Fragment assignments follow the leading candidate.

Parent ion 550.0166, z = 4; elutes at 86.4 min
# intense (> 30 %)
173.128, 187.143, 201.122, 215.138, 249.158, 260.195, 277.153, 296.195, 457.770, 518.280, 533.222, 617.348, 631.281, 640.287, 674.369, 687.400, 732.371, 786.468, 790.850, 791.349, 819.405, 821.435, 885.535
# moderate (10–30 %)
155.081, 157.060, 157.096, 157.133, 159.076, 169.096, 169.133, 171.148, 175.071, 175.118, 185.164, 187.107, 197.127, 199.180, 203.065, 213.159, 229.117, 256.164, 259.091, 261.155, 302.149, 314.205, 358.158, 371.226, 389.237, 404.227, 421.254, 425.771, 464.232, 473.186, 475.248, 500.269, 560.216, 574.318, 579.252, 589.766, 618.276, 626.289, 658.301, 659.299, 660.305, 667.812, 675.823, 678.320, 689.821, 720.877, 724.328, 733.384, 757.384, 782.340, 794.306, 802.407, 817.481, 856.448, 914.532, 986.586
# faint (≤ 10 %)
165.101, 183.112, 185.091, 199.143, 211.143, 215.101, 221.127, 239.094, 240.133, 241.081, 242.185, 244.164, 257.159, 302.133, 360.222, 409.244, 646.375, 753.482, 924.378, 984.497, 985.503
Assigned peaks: b2-17 (169.096), y2-18 (242.185), internal KGA (257.159), y2 (260.195), internal ITV-18 (296.195), internal VSD (302.133), internal ITV (314.205), internal VEE (358.158), y3-18 (371.226), y3 (389.237), internal KGAF (404.227), internal DVEE (473.186), y4-18 (500.269), y4 (518.280), b10^2 (533.222), b11^2 (589.766), y5 (617.348), b12-18^2 (631.281), b12^2 (640.287), b13^2 (689.821), b14-18^2 (724.328), y6 (732.371), b15-17^2 (782.340), b15^2 (790.850), b15^2 iso1 (791.349), b8 (794.306), y7 (819.405)
Best match: GKGAFCDDDRITVSDVEEIK
Assignment confidence: firm
Modified residues: none
Molecular formula: C92H149N25O35S
Intensity explained: 37%
From protein: Inositol-1-monophosphatase (LOC115570187, A0A671WEN1)
Precursor neutral mass: 2196.037 Da
Order not fixed by the main ion series: G1-D8, D9-R10, I19-K20

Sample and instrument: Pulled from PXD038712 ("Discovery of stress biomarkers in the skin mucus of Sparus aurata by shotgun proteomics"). Sample: Sparus aurata. Conditions of this sample: material: skin mucus; treatment: hypoxia. Digested with trypsin. Measurements were performed with Q Exactive as the instrument.